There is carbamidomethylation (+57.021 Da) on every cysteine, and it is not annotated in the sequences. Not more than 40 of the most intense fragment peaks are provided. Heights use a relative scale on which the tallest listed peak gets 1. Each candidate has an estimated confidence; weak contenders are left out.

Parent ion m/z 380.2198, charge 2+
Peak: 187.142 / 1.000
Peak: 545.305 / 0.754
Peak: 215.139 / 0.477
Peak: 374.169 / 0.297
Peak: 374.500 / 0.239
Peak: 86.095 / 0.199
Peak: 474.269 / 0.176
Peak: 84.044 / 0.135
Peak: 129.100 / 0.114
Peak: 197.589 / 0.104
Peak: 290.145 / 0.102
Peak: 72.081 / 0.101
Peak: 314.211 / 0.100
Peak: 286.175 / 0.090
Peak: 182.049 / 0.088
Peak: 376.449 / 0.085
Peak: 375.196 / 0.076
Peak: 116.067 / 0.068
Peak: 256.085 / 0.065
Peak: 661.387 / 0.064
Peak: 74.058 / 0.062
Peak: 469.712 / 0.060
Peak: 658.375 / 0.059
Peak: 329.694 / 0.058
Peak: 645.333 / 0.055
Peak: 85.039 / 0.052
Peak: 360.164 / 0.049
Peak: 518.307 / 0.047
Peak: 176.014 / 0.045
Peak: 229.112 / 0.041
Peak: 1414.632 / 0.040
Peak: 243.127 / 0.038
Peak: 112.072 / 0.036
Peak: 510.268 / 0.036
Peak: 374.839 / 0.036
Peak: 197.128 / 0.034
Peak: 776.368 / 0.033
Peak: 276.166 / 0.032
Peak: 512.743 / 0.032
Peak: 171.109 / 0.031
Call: TLAVEAR
Probability: 0.90
Theoretical neutral mass: 758.4287 Da
Precursor error: -4.7 ppm
Bonds covered: 4 of 6
From protein: Beta-galactosidase (L484_008787, W9SXA5)
Location: 890-896
Peak identities:
| m/z | ion |
|---|---|
| 72.081 | imm V |
| 84.044 | imm E-H2O |
| 86.095 | imm L/I |
| 187.142 | a2 |
| 197.128 | b2-H2O |
| 215.139 | b2 |
| 286.175 | b3 |
| 329.694 | y6++ |
| 375.196 | y3 |
| 474.269 | y4 |
| 545.305 | y5 |

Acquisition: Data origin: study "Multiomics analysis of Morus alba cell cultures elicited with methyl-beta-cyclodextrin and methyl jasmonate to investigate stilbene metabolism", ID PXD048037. The origin of the sample is Morus alba. Sample conditions: material: suspension culture cells; extract: total protein, phenol extraction, tryptic digest; treatment: control (unelicited); time: 72 h. Proteolysis was carried out with trypsin. Setup: 6550 iFunnel Q-TOF LC/MS, CID.